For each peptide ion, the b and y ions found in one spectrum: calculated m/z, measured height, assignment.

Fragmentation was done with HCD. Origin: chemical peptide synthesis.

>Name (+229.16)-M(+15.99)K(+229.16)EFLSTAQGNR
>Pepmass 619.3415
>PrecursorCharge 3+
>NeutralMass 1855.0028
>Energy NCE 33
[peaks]
175.1190 (100) <y1>
432.2567 (100) <b3^2+>
562.3329 (100) <b5^2+>
733.3588 (100) <y7>
740.4095 (100) <y11^2+>

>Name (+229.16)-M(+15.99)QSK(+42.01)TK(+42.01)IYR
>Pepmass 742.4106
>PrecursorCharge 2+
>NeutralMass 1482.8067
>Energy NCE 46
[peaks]
175.1190 (100) <y1>
338.1823 (28) <y2>
377.2056 (6) <b1>
451.2664 (10) <y3>
505.2642 (3) <b2>
592.2962 (5) <b3>
621.3719 (32) <y4>
722.4196 (13) <y5>
863.4494 (5) <b5>
892.5251 (19) <y6>
979.5571 (16) <y7>
1033.5549 (6) <b6>
1107.6157 (17) <y8>

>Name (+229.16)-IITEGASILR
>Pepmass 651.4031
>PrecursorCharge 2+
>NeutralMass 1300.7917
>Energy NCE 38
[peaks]
175.1190 (100) <y1>
288.2030 (10) <y2>
343.2543 (100) <b1>
401.2871 (5) <y3>
456.3383 (37) <b2>
488.3191 (4) <y4>
557.3860 (16) <b3>
559.3562 (4) <y5>
616.3777 (48) <y6>
686.4286 (23) <b4>
743.4501 (19) <b5>
745.4203 (12) <y7>
814.4872 (25) <b6>
846.4680 (38) <y8>
901.5192 (50) <b7>
959.5520 (61) <y9>
1014.6033 (10) <b8>
1127.6874 (12) <b9>

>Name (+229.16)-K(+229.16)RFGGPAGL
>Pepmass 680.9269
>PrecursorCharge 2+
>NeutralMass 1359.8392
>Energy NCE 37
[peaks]
189.1234 (9) <y2>
357.2133 (38) <y4>
414.2347 (9) <y5>
474.3132 (29) <b4^2+>
502.8239 (71) <b5^2+>
551.3503 (40) <b6^2+>
586.8688 (82) <b7^2+>
615.3796 (100) <b8^2+>
618.3246 (11) <y7>
743.5292 (12) <b2>
774.4257 (30) <y8>
1004.6406 (10) <b5>

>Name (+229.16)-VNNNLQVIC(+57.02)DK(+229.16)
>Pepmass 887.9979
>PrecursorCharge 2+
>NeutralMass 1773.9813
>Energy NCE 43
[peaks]
329.2386 (45) <b1>
376.2757 (100) <y1>
443.2816 (29) <b2>
491.3027 (17) <y2>
557.3245 (29) <b3>
651.3333 (40) <y3>
671.3674 (56) <b4>
764.4174 (27) <y4>
784.4515 (29) <b5>
863.4858 (12) <y5>
912.5101 (44) <b6>
991.5444 (7) <y6>
1011.5784 (12) <b7>
1104.6284 (3) <y7>
1124.6625 (3) <b8>
1218.6714 (2) <y8>
1284.6931 (2) <b9>
1399.7201 (2) <b10>

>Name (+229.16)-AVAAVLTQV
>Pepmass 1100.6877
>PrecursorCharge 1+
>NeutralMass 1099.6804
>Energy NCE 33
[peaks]
246.1448 (2) <y2>
301.2073 (20) <b1>
347.1925 (2) <y3>
400.2757 (30) <b2>
471.3128 (43) <b3>
542.3500 (100) <b4>
641.4184 (96) <b5>
754.5024 (46) <b6>
855.5501 (19) <b7>
983.6087 (5) <b8>

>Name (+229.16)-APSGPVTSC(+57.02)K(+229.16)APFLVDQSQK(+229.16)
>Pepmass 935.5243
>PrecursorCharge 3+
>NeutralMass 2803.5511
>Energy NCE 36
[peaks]
301.2073 (80) <b1>
376.2757 (53) <y1>
485.2921 (8) <b3>
504.3343 (16) <y2>
542.3136 (7) <b4>
591.3663 (24) <y3>
645.8664 (8) <y9^2+>
719.4249 (54) <y4>
722.4052 (34) <b10^2+>
738.4348 (13) <b6>
757.9237 (54) <b11^2+>
834.4518 (38) <y5>
839.4824 (10) <b7>
879.9843 (20) <b13^2+>
926.5145 (13) <b8>
933.5203 (24) <y6>
936.5263 (100) <b14^2+>
983.5452 (10) <y13^2+>
986.0605 (10) <b15^2+>
1034.0691 (10) <y14^2+>
1043.5740 (25) <b16^2+>
1046.6044 (18) <y7>
1086.5452 (5) <b9>
1107.6033 (6) <b17^2+>
1132.1296 (9) <y16^2+>
1160.6404 (10) <y17^2+>
1193.6727 (6) <y8>
1204.1564 (9) <y18^2+>
1252.6827 (54) <y19^2+>
1290.7255 (56) <y9>
1361.7626 (15) <y10>
1514.8401 (6) <b11>

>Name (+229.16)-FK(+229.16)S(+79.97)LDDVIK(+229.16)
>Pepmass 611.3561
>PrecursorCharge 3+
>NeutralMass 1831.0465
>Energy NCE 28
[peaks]
367.7519 (23) <b2^2+>
376.2757 (66) <y1>
377.2386 (8) <b1>
451.2511 (14) <b3^2+>
489.3598 (43) <y2>
507.7931 (6) <b4^2+>
565.3066 (100) <b5^2+>
588.4282 (80) <y3>
622.8201 (98) <b6^2+>
672.3542 (32) <b7^2+>
703.4551 (69) <y4>
728.8963 (13) <b8^2+>
818.4821 (25) <y5>
931.5662 (25) <y6>

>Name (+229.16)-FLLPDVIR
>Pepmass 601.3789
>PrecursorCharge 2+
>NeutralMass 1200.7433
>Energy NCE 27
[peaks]
175.1190 (34) <y1>
288.2030 (2) <y2>
377.2386 (17) <b1>
387.2714 (100) <y3>
490.3227 (13) <b2>
599.3511 (15) <y5>
603.4067 (35) <b3>
712.4352 (9) <y6>
815.4865 (63) <b5>
825.5193 (13) <y7>
914.5549 (17) <b6>
1027.6389 (14) <b7>